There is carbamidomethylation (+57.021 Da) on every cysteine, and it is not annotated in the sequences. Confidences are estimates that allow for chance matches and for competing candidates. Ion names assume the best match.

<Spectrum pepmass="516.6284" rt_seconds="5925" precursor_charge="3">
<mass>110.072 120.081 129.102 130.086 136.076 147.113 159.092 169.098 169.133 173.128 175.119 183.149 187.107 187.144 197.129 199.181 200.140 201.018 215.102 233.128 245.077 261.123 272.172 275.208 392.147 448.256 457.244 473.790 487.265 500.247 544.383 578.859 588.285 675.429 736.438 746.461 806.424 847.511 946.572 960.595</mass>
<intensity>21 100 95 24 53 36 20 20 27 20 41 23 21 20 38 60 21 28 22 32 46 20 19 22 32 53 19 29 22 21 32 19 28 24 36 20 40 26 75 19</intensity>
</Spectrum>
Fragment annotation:
147.113	y1 +K
275.208	y2 +K
544.383	y5 +GVL
675.429	y6 +M
746.461	y7 +A
847.511	y8 +T
960.595	y9 +I
578.859	y11++ +PV
588.285	b5
129.102	y1-H2O
130.086	y1-NH3
457.244	PYPV internal
136.076	imm. Y
Suggested sequence: MPYPVITAMGVLKK (confidence 99%)
Mods: none; Formula: C72H122N16O17S2; Precursor error: +1.2 ppm; Intensity explained: 32%; Protein match: Arginase (GEV33_009950, A0A8J6HE41); Location: 74-87; Neutral mass: 1546.863 Da; Order not shown by the fragments: M1-Y3, P4-V5, G10-L12

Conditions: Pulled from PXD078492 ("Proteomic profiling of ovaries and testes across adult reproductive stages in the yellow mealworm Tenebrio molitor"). The analysed material came from Tenebrio molitor. Recorded for this sample: material: ovary; time: 1 days post-eclosion. The proteins had been digested by trypsin. The instrument in this experiment was Q Exactive HF; ions were fragmented by HCD.